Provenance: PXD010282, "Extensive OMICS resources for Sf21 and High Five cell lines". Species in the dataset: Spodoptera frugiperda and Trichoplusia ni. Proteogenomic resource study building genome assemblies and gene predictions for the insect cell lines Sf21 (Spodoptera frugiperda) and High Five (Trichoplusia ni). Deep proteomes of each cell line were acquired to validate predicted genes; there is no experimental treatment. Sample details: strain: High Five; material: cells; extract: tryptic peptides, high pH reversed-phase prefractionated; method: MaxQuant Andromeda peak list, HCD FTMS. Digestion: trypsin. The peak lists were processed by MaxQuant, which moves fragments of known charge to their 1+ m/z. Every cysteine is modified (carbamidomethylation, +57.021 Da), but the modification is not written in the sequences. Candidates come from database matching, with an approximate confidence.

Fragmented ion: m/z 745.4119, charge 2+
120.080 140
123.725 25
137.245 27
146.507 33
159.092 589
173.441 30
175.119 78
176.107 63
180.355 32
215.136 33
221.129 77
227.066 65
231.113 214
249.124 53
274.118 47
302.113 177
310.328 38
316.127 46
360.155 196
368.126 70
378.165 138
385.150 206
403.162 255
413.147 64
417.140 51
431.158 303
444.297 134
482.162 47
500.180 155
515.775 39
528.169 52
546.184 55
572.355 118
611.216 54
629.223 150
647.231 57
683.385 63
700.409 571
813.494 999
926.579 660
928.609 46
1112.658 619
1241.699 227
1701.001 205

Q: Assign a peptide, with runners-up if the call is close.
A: FTEWLIQQGLVR
Match confidence: firm, 99%
Alternatives: none

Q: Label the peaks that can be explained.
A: 175.12 = y1, 444.30 = y4, 572.36 = y5, 700.41 = y6, 813.49 = y7, 926.58 = y8, 1112.66 = y9, 1241.70 = y10, 249.12 = b2, 378.17 = b3, 683.39 = y6-NH3, 231.11 = b2-H2O, 360.16 = b3-H2O, 221.13 = a2, 316.13 = internal EW, 120.08 = Imm-F, 159.09 = Imm-W

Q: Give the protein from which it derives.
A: Uncharacterized protein LOC118273163 isoform X1 (LOC118273163, A0A9R0EMX9, Spodoptera frugiperda), residues 333 to 344 (other genes whose proteins hold it: 2).

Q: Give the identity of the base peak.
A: m/z 813.494 is identified as y7, representing the last 7 residues (IQQGLVR), charge 1+.

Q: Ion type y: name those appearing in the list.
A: y1, y4, y5, y6, y7, y8, y9 and y10.

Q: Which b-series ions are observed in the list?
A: b2 and b3.